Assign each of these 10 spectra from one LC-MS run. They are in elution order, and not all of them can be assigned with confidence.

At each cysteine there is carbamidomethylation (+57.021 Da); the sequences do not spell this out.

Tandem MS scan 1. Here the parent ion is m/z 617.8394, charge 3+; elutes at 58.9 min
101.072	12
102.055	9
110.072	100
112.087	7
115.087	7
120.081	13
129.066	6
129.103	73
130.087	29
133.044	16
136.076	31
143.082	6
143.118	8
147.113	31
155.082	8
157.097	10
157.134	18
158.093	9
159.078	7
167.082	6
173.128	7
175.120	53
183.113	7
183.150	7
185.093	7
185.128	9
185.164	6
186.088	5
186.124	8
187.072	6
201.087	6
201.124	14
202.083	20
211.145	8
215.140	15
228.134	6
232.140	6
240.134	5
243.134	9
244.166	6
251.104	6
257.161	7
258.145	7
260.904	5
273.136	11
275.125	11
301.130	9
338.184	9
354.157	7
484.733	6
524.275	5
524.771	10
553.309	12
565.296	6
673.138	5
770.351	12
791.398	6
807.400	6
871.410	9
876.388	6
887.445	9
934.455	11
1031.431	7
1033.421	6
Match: none found

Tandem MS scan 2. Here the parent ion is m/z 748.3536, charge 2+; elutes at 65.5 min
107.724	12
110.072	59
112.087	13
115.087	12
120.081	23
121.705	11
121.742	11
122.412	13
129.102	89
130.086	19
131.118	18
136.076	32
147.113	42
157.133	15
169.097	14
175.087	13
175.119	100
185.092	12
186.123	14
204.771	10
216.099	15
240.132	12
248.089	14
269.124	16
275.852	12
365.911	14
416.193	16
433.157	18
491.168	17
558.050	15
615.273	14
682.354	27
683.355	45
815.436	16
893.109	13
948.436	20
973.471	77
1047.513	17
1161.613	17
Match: unassigned

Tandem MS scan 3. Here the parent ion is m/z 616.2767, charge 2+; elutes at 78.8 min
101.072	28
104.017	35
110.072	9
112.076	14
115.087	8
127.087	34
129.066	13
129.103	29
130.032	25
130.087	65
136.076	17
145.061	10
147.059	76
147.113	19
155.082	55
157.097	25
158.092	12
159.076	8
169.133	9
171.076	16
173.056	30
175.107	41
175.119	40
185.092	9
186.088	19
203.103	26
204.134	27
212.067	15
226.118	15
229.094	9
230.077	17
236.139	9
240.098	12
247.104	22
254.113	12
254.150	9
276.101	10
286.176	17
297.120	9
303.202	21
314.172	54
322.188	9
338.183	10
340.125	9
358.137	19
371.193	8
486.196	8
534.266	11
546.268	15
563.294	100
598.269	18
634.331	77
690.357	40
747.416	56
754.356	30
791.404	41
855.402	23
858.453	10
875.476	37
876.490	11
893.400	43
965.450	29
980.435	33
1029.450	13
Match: unknown
A peptide near this m/z would explain some peaks: DGGQQLAPQYR (2+, m/z 616.80): b2 173.06, y1 175.12, b3 230.08, y2 338.18, b4 358.14, b5 486.20, y4 563.29, y5 634.33, y6 747.42, y7 875.48

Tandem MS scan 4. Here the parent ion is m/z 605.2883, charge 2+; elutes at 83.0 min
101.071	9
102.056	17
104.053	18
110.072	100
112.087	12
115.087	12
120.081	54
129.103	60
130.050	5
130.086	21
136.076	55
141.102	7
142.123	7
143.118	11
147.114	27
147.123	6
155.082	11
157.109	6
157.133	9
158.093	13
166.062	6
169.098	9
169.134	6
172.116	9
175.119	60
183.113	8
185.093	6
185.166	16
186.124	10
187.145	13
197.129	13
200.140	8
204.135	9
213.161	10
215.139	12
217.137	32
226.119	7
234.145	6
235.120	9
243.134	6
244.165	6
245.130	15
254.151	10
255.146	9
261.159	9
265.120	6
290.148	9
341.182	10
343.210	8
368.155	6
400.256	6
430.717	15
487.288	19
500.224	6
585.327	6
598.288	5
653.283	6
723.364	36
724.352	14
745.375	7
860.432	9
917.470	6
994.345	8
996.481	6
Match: unassigned

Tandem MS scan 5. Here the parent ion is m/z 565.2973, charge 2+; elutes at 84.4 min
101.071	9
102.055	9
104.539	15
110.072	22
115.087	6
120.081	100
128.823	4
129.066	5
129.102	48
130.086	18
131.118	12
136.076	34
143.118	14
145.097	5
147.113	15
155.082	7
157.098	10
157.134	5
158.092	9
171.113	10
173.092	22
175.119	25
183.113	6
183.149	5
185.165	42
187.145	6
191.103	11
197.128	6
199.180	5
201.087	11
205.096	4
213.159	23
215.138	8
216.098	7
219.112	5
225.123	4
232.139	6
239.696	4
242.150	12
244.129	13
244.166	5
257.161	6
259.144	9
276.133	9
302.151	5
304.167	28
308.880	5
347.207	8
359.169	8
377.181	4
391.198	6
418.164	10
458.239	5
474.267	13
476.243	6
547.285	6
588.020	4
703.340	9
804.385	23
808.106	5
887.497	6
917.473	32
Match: no reliable match

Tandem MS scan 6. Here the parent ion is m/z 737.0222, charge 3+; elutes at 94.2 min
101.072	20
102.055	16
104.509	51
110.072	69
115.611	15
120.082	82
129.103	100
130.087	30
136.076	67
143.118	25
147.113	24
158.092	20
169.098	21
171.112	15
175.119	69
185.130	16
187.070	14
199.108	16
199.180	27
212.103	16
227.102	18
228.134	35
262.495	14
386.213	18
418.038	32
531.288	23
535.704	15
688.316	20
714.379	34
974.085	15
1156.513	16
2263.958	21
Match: none found

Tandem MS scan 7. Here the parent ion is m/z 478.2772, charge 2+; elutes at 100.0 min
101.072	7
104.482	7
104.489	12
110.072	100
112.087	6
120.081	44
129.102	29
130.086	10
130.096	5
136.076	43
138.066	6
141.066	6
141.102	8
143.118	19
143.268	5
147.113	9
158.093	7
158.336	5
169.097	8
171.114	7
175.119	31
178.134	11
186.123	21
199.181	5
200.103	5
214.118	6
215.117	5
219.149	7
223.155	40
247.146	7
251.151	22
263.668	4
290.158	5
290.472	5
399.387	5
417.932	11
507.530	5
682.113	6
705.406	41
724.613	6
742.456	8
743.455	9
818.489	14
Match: HLGFVGIGR
Probability: 0.65
Peak identities:
101.072	7	?
104.482	7	?
104.489	12	?
110.072	100	H immonium
112.087	6	R-17 immonium
120.081	44	F immonium
129.102	29	?
130.086	10	?
130.096	5	?
136.076	43	?
138.066	6	?
141.066	6	?
141.102	8	?
143.118	19	internal-LG-28
143.268	5	?
147.113	9	?
158.093	7	y1-17
158.336	5	?
169.097	8	?
171.114	7	internal-LG
175.119	31	y1
178.134	11	?
186.123	21	?
199.181	5	?
200.103	5	?
214.118	6	?
215.117	5	y2-17
219.149	7	internal-FV-28
223.155	40	a2
247.146	7	internal-FV
251.151	22	b2
263.668	4	?
290.158	5	b3-18
290.472	5	?
399.387	5	?
417.932	11	?
507.530	5	?
682.113	6	?
705.406	41	y7
724.613	6	?
742.456	8	?
743.455	9	?
818.489	14	y8

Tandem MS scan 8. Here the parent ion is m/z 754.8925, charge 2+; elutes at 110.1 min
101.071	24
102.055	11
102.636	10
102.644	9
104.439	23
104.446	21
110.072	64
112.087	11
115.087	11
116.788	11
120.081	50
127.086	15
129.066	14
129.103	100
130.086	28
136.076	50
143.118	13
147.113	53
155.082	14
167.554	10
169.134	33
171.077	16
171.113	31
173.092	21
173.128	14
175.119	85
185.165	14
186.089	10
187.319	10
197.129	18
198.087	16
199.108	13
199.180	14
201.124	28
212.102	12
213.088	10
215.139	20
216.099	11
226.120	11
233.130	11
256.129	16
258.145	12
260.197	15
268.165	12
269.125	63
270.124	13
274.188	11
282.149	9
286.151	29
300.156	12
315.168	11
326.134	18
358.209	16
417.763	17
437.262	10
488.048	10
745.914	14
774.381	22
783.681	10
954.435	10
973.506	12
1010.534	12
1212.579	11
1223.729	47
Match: unidentified

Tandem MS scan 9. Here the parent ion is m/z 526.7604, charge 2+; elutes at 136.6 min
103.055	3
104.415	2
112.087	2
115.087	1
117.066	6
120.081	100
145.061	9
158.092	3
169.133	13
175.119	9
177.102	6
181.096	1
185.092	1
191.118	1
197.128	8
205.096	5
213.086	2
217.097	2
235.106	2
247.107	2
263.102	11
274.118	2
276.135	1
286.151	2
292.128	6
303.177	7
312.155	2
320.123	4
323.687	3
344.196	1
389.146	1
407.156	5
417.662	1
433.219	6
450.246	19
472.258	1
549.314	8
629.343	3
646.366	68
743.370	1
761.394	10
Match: unassigned

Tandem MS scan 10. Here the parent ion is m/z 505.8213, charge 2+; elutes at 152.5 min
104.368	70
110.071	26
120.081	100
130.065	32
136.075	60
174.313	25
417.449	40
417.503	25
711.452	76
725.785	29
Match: VSIPVQVLR
Probability: 0.60
Peak identities:
104.368	70	?
110.071	26	?
120.081	100	?
130.065	32	?
136.075	60	?
174.313	25	?
417.449	40	?
417.503	25	?
711.452	76	y6
725.785	29	?

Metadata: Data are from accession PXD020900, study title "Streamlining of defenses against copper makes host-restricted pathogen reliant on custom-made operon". The specimen is from Bordetella bronchiseptica. Experimental condition: material: cells; medium: Stainer-Scholte medium. Cleaved with trypsin. Instrument: Q Exactive.